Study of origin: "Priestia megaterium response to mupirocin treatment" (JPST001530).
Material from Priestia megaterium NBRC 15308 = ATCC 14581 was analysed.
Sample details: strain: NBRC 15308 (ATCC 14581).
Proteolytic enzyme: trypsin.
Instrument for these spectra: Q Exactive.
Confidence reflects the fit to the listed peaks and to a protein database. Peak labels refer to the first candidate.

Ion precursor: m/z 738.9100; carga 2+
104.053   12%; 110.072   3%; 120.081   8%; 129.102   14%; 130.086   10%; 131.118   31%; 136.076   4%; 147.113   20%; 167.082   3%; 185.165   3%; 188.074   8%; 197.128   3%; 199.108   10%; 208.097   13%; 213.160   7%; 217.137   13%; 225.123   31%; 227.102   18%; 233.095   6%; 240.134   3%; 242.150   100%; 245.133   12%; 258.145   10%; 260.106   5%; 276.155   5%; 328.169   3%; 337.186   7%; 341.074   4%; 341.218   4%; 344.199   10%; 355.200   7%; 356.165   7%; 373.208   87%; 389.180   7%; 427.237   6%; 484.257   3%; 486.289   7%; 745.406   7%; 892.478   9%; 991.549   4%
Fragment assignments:
| m/z | ion |
|---|---|
| 147.113 | y1 |
| 276.155 | y2 |
| 373.208 | y3 |
| 486.289 | y4 |
| 745.406 | y7 |
| 892.478 | y8 |
| 991.549 | y9 |
| 242.150 | b2 |
| 129.102 | y1-H2O |
| 130.086 | y1-NH3 |
| 258.145 | y2-H2O |
| 355.200 | y3-H2O |
| 225.123 | b2-NH3 |
| 356.165 | b3-NH3 |
| 185.165 | int(LV-CO) |
| 199.108 | int(PE-CO) |
| 213.160 | int(LV) |
| 217.137 | int(ML-CO) |
| 227.102 | int(PE) |
| 245.133 | int(ML) |
| 260.106 | int(QM) |
| 344.199 | int(MLV) |
| 104.053 | imm M |
| 120.081 | imm F |
Proposed peptide: LQMLVFSATIPEK, 0.99
PTMs: none; Formula: C68H113N15O19S; Calculated mass: 1475.8058 Da; Precursor error: -0.2 ppm; Intensity explained: 79%; Bonds covered: 8 of 12; From protein: DEAD-box ATP-dependent RNA helicase CshB (cshB, A0A0B6AA89); Taxon: Priestia megaterium; Measured neutral mass: 1475.805 Da; Order not fixed by the main ion series: L1-Q2, M3-L4, S7-T9